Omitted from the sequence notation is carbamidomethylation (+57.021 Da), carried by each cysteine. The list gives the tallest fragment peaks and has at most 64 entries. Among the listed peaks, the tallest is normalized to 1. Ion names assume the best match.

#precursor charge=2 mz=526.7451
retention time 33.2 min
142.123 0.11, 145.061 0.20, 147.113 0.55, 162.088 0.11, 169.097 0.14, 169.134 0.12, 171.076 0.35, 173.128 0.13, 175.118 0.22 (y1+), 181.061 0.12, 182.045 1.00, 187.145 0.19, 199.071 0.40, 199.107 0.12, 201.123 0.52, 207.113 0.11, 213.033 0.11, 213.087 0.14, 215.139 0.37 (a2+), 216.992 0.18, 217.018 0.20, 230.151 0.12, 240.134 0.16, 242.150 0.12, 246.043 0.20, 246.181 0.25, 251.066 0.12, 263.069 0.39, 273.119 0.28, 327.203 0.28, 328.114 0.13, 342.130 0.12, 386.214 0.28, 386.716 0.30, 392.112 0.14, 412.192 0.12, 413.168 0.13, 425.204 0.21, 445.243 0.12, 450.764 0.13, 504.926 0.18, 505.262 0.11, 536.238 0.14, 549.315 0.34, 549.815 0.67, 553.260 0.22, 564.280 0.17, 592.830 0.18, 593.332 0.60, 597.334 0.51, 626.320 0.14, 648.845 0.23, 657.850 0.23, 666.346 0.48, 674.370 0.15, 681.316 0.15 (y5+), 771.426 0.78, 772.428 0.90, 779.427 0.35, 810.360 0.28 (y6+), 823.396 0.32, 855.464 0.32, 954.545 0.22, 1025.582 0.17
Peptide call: LEEFCAQR
Reliability: highly likely, 90%
PTMs: only the fixed ones; Chemical formula: C44H69N13O15S; Monoisotopic mass: 1051.4757 Da; Error: -0.0 ppm; Share of listed intensity explained: 6%; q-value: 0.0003; Observed mass: 1051.476 Da; Order not shown by the fragments: L1-E2, F4-Q7
Likely co-fragmented peptide: SGQIIQYDK/2 at m/z 526.28, with 145.061 is b2+; 147.113 is y1+; 273.119 is b3+; 425.204 is y3+; 553.260 is y4+; 666.346 is y5+; 779.427 is y6+

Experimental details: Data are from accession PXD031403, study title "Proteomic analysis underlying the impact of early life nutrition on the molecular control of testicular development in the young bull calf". Organism of origin: Bos taurus. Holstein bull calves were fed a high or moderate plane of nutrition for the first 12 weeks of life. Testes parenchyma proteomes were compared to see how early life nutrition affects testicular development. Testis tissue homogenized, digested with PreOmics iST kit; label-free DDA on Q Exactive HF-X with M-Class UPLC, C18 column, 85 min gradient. Sample details: material: testes parenchyma. Proteolytic enzyme: trypsin. Acquired with HCD fragmentation.